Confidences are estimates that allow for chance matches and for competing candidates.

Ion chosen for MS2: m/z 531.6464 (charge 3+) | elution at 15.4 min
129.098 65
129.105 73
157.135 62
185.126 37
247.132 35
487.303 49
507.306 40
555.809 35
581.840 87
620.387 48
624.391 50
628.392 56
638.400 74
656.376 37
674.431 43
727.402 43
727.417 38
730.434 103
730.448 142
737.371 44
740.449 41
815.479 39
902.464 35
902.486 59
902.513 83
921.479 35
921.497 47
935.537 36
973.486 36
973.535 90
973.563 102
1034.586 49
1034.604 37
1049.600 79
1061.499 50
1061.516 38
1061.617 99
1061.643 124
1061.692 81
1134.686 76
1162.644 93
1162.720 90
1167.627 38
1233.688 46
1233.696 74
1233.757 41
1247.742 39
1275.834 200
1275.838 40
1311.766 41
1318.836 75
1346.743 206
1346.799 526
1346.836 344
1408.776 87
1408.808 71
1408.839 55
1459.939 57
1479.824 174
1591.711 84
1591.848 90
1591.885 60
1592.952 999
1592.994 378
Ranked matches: {"LAKLGHASDRIIALD": "confident, 99%"}
Formula: C70H121N21O21
Theoretical neutral mass: 1591.9046 Da
Precursor error: +8.0 ppm
Share of listed intensity explained: 28%
Bond coverage: 12 of 14
Source protein: Transketolase (TKT, P29401)
Location: 325-339
Organism: Homo sapiens
Precursor neutral mass: 1591.917 Da
Residues the ladder does not order: K3-L4, D9-R10
Ion assignments: y2 = 247.13 | y7 = 815.48 | y8 = 902.49 | y9 = 973.54 | y10++ = 555.81 | y11 = 1167.63 | y13 = 1408.78 | y14 = 1479.82 | b2 = 185.13 | b6 = 620.39 | b10 = 1049.60 | b11 = 1162.64 | b11++ = 581.84 | b12++ = 638.40 | b13 = 1346.80 | b14++ = 730.43 | a2 = 157.14 | a11 = 1134.69

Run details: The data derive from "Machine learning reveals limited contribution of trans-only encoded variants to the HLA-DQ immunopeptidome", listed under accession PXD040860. Sample organism: Homo sapiens. Recorded for this sample: run type: fraction series; strain: IHW09063; material: HLA-homozygous B lymphoblastoid cells; medium: RPMI with 15% fetal bovine serum and sodium pyruvate; extract: HLA-DQ-bound peptides (SPVL3 antibody affinity eluate); fraction: RP-HPLC fraction 20. The peptides under study were measured in the absence of a protease digestion step. Instrument: TripleTOF 5600.